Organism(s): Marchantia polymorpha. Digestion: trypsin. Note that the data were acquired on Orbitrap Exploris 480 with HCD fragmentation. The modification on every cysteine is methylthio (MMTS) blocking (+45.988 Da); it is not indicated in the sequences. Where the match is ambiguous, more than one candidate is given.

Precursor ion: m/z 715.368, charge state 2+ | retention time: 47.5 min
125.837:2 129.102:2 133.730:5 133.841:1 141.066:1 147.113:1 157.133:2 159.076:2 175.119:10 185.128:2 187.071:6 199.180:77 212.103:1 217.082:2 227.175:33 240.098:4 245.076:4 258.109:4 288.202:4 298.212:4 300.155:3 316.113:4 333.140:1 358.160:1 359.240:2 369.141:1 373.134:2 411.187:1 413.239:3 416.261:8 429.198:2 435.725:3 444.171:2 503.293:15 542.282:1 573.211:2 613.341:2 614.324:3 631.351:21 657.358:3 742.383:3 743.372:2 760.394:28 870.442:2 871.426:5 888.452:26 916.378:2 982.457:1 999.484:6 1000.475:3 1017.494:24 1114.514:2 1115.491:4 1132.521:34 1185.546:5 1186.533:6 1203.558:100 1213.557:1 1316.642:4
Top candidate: LIADEQEQSGAIR
Conf.: secure, 99%
Next best: none in contention
Theoretical neutral mass: 1428.7209 Da; Bond coverage: 12 of 12; Precursor neutral mass: 1428.721 Da; Order taken from the database: none
Labelled peaks: 157.13 -> int IA-CO, 159.08 -> int AD-CO, 175.12 -> y1, 185.13 -> int IA, 187.07 -> int AD, 199.18 -> a2, 217.08 -> int DE-CO, 227.18 -> b2, 240.10 -> int EQ-H2O, 245.08 -> int DE, 258.11 -> int EQ, 288.20 -> y2, 298.21 -> b3, 300.16 -> int IAD, 316.11 -> int ADE, 359.24 -> y3, 373.13 -> int DEQ, 413.24 -> b4, 416.26 -> y4, 429.20 -> int IADE, 435.73 -> y8-H2O++, 444.17 -> int ADEQ, 503.29 -> y5, 542.28 -> b5, 613.34 -> y6-H2O, 614.32 -> y6-NH3, 631.35 -> y6, 742.38 -> y7-H2O, 743.37 -> y7-NH3, 760.39 -> y7, 870.44 -> y8-H2O, 871.43 -> y8-NH3, 888.45 -> y8, 999.48 -> y9-H2O, 1000.48 -> y9-NH3, 1017.49 -> y9, 1114.51 -> y10-H2O, 1115.49 -> y10-NH3, 1132.52 -> y10, 1185.55 -> y11-H2O, 1186.53 -> y11-NH3, 1203.56 -> y11, 1316.64 -> y12